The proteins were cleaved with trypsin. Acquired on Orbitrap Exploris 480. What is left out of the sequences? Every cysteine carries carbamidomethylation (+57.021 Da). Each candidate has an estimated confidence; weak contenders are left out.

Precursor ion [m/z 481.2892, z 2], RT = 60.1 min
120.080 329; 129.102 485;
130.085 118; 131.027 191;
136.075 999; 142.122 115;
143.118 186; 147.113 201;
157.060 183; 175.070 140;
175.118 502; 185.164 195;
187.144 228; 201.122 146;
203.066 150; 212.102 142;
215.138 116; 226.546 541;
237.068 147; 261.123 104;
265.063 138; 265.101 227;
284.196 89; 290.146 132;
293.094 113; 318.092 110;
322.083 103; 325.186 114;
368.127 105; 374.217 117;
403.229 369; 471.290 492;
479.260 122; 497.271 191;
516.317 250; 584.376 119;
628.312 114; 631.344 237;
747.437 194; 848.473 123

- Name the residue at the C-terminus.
  Residue: lysine (K).

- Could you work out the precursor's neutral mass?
  First m/z − 1.00728, then × 2: 960.564 Da.

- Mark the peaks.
  147.11 -> y1 | 471.29 -> y4 | 584.38 -> y5 | 747.44 -> y6 | 374.22 -> y6^2+ | 848.47 -> y7 | 215.14 -> b2 | 129.10 -> y1-18 | 130.09 -> y1-17 | 187.14 -> a2 | 325.19 -> int LPN | 136.08 -> Y immonium

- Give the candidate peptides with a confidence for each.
  LTYLPNLK (prob. 0.98)

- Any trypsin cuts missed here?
  None were missed.

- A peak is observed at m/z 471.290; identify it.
  m/z 471.290 is assigned as y4, that is, the last 4 residues (PNLK), charge 1+.